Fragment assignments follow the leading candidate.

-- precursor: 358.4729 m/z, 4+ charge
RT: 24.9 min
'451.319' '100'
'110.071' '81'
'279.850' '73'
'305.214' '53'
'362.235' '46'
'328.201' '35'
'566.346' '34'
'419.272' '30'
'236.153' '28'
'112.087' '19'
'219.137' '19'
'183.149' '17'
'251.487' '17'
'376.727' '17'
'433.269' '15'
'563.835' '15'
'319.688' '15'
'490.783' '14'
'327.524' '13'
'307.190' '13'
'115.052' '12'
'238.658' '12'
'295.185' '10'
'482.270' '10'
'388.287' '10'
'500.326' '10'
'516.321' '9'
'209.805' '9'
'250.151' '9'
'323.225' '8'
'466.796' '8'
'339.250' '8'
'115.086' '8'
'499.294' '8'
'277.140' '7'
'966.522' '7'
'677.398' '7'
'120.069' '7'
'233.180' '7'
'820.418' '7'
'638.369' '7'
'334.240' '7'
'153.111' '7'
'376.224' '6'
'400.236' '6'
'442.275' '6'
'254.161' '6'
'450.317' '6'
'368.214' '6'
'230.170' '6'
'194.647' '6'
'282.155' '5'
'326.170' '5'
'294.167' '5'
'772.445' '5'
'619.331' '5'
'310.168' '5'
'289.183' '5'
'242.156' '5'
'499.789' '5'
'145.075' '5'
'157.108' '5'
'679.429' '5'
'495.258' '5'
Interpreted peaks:
451.319,y1
110.071,H immonium
305.214,cleaved tag
362.235,b1
328.201,b3++
566.346,y2
112.087,R-NH3 immonium
219.137,b3+++
251.487,b4+++
376.727,b4++
433.269,b5++
319.688,b3-NH3++
490.783,b6++
327.524,b6+++
482.270,b6-NH3++
250.151,b2++
466.796,y5++
499.294,b2
638.369,b3-NH3
334.240,a1
254.161,int(RP)
368.214,b4-NH3++
326.170,int(PLD)
294.167,int(HR)
289.183,b5+++
679.429,y3
Candidates:
- [TMTpro]-GHRPLDK[TMTpro] (very strong, 99%)
Mods: a TMTpro tag on the N-terminus and a TMTpro tag on K7; Elemental formula: C51[13C]14H109N15[15N]4O16; Precursor error: -1.8 ppm; Share of listed intensity explained: 58%; Cleavages seen: 6 of 6; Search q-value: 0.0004; Organism: Homo sapiens; Observed mass: 1429.862 Da

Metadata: The sample originates from Homo sapiens. Digestion enzyme: trypsin. How were the spectra acquired? On Orbitrap Exploris 480, using HCD.